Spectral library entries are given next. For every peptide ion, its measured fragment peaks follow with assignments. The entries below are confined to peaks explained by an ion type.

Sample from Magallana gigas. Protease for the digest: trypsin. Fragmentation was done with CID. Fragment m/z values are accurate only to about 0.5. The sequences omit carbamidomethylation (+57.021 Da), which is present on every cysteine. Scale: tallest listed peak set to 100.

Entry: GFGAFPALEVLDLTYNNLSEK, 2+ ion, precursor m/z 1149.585
peak 1819.88 / 85.74 [y16 isotope];
peak 1818.93 / 100.00 [y16];
peak 1650.80 / 18.10 [y14];
peak 1538.75 / 53.66 [y13 isotope];
peak 1537.70 / 45.58 [y13];
peak 1431.67 / 18.88 [b14];
peak 1409.62 / 36.04 [y12 isotope];
peak 1408.68 / 50.78 [y12];
peak 1331.68 / 14.81 [b13 isotope];
peak 1330.65 / 22.41 [b13];
peak 1310.51 / 47.31 [y11 isotope];
peak 1309.58 / 72.12 [y11];
peak 1217.50 / 19.34 [b12];
peak 1197.50 / 39.01 [y10 isotope];
peak 1196.48 / 86.62 [y10];
peak 1103.51 / 16.83 [b11 isotope];
peak 1102.52 / 31.88 [b11];
peak 1082.54 / 33.91 [y9 isotope];
peak 1081.45 / 51.32 [y9];
peak 989.49 / 21.73 [b10];
peak 983.56 / 53.27 [y17++];
peak 969.41 / 33.33 [y8 isotope];
peak 968.41 / 63.87 [y8];
peak 910.18 / 61.52 [y16++];
peak 890.37 / 17.71 [b9];
peak 868.40 / 27.08 [y7 isotope];
peak 867.41 / 55.13 [y7];
peak 761.38 / 12.72 [b8];
peak 704.30 / 39.04 [y6];
peak 480.20 / 19.18 [b5]
Estimated confidence: secure, 99%

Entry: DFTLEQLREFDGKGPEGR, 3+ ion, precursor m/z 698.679
peak 1394.71 / 26.95 [b11];
peak 1132.54 / 22.75 [b9];
peak 932.10 / 50.39 [b16++];
peak 916.73 / 100.00 [y16++];
peak 907.79 / 25.24 [y16-H2O++ or y16-NH3++];
peak 866.18 / 80.71 [y15++];
peak 815.25 / 48.78 [y8];
peak 809.66 / 92.09 [y14++];
peak 781.79 / 22.09 [b13-H2O++ or b13-NH3++];
peak 745.08 / 39.45 [y13++];
peak 660.35 / 32.84 [y17+++];
peak 624.56 / 24.90 [y11++];
peak 611.66 / 66.65 [y16+++];
peak 577.93 / 24.68 [y15+++];
peak 516.38 / 23.71 [y5 isotope];
peak 515.28 / 92.82 [y5];
peak 481.92 / 21.83 [y9++];
peak 350.91 / 41.63 [y7++];
peak 235.25 / 20.74 [a2]
Estimated confidence: secure, 99%

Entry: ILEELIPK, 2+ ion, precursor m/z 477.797
peak 841.53 / 13.05 [y7];
peak 729.42 / 20.46 [y6 isotope];
peak 728.45 / 100.00 [y6];
peak 711.45 / 16.67 [b6];
peak 599.44 / 12.05 [y5];
peak 598.47 / 12.38 [b5];
peak 580.30 / 7.35 [b5-H2O];
peak 470.52 / 4.79 [y4];
peak 467.26 / 9.41 [b4-H2O];
peak 357.34 / 6.18 [y3];
peak 244.22 / 14.62 [y2];
peak 227.23 / 21.19 [b2];
peak 199.20 / 20.73 [a2]
Estimated confidence: secure, 99%

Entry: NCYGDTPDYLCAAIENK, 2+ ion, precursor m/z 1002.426
peak 1730.83 / 8.07 [y15 isotope];
peak 1729.78 / 10.99 [y15];
peak 1615.82 / 6.71 [b14 isotope];
peak 1614.74 / 12.26 [b14];
peak 1567.75 / 10.66 [y14 isotope];
peak 1566.75 / 18.76 [y14];
peak 1501.51 / 8.73 [b13];
peak 1395.69 / 12.62 [y12 isotope];
peak 1394.71 / 30.05 [y12];
peak 1294.64 / 46.14 [y11 isotope];
peak 1293.67 / 100.00 [y11];
peak 1200.54 / 6.41 [b10 isotope];
peak 1199.55 / 12.10 [b10];
peak 1181.59 / 8.21 [b10-H2O];
peak 1081.55 / 10.50 [y9];
peak 919.55 / 8.00 [y8 isotope];
peak 918.54 / 17.94 [y8];
peak 865.66 / 24.26 [y15++];
peak 806.49 / 9.82 [y7 isotope];
peak 805.46 / 26.81 [y7];
peak 712.24 / 6.99 [b6 isotope];
peak 711.27 / 19.25 [b6];
peak 694.34 / 10.59 [b6-NH3];
peak 693.27 / 7.30 [b6-H2O];
peak 645.46 / 10.45 [y6];
peak 610.27 / 12.50 [b5];
peak 574.34 / 13.62 [y5];
peak 503.34 / 13.84 [y4];
peak 438.21 / 9.73 [b3];
peak 390.24 / 8.08 [y3];
peak 372.26 / 7.79 [y3-H2O]
Estimated confidence: secure, 99%

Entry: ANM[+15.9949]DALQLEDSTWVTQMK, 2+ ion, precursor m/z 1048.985
peak 1590.72 / 29.36 [b14];
peak 1579.87 / 13.62 [y13 isotope];
peak 1578.78 / 15.01 [y13];
peak 1466.74 / 23.95 [y12 isotope];
peak 1465.72 / 54.78 [y12];
peak 1448.69 / 21.50 [y12-NH3];
peak 1338.65 / 33.50 [y11 isotope];
peak 1337.63 / 100.00 [y11];
peak 1225.52 / 30.38 [y10 isotope];
peak 1224.57 / 78.16 [y10];
peak 1117.54 / 19.23 [b10];
peak 1096.54 / 14.53 [y9 isotope];
peak 1095.53 / 54.94 [y9];
peak 1013.58 / 39.59 [y17++];
peak 1002.46 / 21.09 [b9];
peak 981.50 / 18.90 [y8 isotope];
peak 980.46 / 29.82 [y8];
peak 893.59 / 17.57 [y7];
peak 873.46 / 30.26 [b8];
peak 856.40 / 14.87 [b8-NH3];
peak 792.45 / 26.52 [y6];
peak 760.38 / 18.31 [b7];
peak 743.44 / 20.60 [b7-NH3];
peak 632.31 / 22.43 [b6];
peak 606.37 / 24.99 [y5];
peak 539.33 / 15.37 [y9-H2O++];
peak 507.25 / 33.17 [y4]
Estimated confidence: secure, 99%

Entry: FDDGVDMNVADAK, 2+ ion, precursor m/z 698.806
peak 1179.40 / 9.26 [b11];
peak 1134.47 / 13.70 [y11];
peak 1019.42 / 10.37 [y10];
peak 962.47 / 15.32 [y9];
peak 864.37 / 31.27 [y8 isotope];
peak 863.38 / 100.00 [y8];
peak 780.33 / 12.09 [b7];
peak 748.32 / 20.47 [y7];
peak 689.97 / 34.91 [parent-H2O++];
peak 649.34 / 9.04 [b6];
peak 617.31 / 17.55 [y6];
peak 534.22 / 17.43 [b5];
peak 506.21 / 11.33 [a5];
peak 404.30 / 8.81 [y4];
peak 378.21 / 8.44 [b3]
Estimated confidence: secure, 99%